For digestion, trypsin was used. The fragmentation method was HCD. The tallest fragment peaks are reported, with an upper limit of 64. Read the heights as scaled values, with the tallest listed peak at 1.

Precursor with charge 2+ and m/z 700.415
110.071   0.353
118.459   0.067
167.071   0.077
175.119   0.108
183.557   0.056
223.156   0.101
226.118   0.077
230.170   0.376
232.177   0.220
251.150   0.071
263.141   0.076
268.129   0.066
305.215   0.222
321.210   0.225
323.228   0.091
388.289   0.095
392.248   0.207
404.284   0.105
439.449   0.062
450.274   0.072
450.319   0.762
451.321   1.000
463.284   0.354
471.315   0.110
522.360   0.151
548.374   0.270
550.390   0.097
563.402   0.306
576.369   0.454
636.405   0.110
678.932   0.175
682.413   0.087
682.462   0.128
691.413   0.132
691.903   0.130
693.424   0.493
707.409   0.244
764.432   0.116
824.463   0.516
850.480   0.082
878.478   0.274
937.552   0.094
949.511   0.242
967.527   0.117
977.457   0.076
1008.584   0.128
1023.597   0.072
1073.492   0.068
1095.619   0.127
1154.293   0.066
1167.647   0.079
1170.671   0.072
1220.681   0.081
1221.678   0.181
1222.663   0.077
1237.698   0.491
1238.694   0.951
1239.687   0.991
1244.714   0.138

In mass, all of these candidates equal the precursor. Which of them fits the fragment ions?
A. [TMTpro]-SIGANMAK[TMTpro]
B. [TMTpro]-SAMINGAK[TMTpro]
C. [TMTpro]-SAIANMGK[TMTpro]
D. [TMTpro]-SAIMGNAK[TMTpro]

Answer D: [TMTpro]-SAIMGNAK[TMTpro]. The number of matched b and y ions is 6 for A, 10 for B, 8 for C and 14 for D.

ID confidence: 99%
Ions assigned: intact tag (305.215), b1+ (392.248), y1+ (451.321), b2+ (463.284), y2+ (522.360), a3+ (548.374), b3+ (576.369), y3+ (636.405), precursor-H2O++ (691.413), precursor-NH3++ (691.903), y4+ (693.424), b4+ (707.409), b5+ (764.432), y5+ (824.463), a6+ (850.480), b6+ (878.478), y6+ (937.552), b7+ (949.511), y7+ (1008.584)